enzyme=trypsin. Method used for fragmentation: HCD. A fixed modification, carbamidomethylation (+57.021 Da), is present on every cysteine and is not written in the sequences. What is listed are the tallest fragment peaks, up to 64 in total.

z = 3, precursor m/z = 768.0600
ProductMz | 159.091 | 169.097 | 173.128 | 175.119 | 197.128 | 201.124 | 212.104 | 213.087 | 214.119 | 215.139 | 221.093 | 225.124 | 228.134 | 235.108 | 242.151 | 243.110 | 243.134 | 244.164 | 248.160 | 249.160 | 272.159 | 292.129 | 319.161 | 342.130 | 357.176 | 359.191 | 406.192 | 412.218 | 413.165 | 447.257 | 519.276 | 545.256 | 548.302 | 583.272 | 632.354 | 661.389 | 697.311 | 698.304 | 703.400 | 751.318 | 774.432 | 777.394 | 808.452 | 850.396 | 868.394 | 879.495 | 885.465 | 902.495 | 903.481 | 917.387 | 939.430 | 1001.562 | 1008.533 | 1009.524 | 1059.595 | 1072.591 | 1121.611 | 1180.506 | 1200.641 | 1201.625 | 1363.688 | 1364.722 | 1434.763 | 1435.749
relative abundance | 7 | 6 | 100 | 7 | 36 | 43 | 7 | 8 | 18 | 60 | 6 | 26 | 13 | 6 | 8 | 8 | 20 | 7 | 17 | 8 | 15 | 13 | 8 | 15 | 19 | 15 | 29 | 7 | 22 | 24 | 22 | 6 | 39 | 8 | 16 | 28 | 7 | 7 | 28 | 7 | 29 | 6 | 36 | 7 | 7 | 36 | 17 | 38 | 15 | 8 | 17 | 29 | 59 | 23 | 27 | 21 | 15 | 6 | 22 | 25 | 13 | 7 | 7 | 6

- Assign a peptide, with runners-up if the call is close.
  [Acetyl]-SINPDEAVAYGAAVQAAILSGDK
Certainty: 99%
Runners-up: none close

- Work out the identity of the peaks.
  215.139 -> a2, 902.495 -> y9, 774.432 -> y8, 406.192 -> y4, 1001.562 -> y10, 703.400 -> y7, 225.124 -> b2-18, 413.165 -> PDEA internal, 519.276 -> y5, 1200.641 -> y13, 1072.591 -> y11, 243.134 -> b2, 357.176 -> b3, 885.465 -> y9-17, 939.430 -> b9, 632.354 -> y6, 342.130 -> PDE internal, 292.129 -> AYG internal, 242.151 -> AVA internal, 583.272 -> PDEAVA internal, 319.161 -> y3, 868.394 -> b8, 698.304 -> b6, 1434.763 -> y15, 751.318 -> b7-18, 850.396 -> b8-18

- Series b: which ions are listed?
  b2, b3, b6, b8 and b9.